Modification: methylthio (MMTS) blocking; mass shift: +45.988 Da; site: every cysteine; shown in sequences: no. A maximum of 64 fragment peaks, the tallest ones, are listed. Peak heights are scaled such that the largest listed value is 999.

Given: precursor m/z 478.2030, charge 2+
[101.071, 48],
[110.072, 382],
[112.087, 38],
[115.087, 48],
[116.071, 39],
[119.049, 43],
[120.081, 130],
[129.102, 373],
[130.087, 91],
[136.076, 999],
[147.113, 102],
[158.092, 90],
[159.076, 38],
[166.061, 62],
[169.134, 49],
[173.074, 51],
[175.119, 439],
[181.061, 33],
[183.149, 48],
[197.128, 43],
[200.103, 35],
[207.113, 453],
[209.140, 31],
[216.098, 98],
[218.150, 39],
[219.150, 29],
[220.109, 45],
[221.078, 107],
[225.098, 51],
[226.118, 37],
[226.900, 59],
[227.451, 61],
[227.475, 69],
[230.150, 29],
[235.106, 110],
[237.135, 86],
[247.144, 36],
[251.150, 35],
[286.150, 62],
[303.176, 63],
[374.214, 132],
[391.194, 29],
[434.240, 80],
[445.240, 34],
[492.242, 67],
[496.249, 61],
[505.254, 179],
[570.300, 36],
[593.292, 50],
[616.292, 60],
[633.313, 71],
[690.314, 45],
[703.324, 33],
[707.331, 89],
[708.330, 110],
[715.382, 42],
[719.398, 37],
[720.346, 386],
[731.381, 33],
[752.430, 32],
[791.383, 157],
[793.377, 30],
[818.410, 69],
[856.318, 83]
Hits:
1) VCNTTTDR (99%)
Modified residues: only the fixed ones
Mass error: +1.6 ppm
Share of listed intensity explained: 14%
Cleavages seen: 5 of 7
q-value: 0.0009
Identified fragments:
Imm-R-NH3 112.087
y1-NH3 158.092
y1 175.119
a2 221.078
y3 391.194
y4 492.242
y5 593.292
y6 707.331

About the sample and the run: Sampled organism(s): Homo sapiens. The study introduces a peroxisome-targeted 3XHA epitope tag (PEROXO-Tag) and an anti-HA immunoprecipitation workflow for rapid isolation of peroxisomes from HEK293T cells, characterised by proteomics. Recorded for this sample: strain: HEK293T; material: whole-cell lysate; extract: none (whole-cell digest); pool: Control-PEROXO and HA-PEROXO cells combined, high pH fractionated. Proteins were cut into peptides with trypsin. The instrument in this experiment was Q Exactive HF-X.